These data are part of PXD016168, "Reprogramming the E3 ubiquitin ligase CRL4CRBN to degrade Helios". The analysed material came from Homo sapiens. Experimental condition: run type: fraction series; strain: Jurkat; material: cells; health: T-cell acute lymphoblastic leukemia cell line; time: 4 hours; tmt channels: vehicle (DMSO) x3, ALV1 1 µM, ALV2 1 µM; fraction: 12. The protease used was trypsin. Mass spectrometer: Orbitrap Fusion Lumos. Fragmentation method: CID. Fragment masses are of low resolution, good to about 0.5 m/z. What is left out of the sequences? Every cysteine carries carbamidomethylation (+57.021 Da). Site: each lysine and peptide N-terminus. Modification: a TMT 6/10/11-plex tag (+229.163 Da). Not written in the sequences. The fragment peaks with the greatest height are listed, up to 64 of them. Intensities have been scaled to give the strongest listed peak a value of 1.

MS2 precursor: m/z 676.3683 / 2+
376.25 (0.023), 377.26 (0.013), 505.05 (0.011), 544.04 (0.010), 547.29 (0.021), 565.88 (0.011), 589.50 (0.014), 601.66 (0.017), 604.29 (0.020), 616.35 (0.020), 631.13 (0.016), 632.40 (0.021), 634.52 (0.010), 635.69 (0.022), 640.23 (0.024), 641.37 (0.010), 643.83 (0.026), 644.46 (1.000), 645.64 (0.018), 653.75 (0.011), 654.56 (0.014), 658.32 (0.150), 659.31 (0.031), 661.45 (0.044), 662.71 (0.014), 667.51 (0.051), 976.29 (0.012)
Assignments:
* 376.25 = y1+
* 616.35 = b3-H2O+
* 667.51 = prec-H2O++
Candidate sequences:
1. M[Oxidation]QEENVK, 90%
Molecular formula: C51[13C]8H100N12[15N]2O19S
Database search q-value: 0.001
Precursor neutral mass: 1350.722 Da
Order not fixed by the main ion series: M1-V6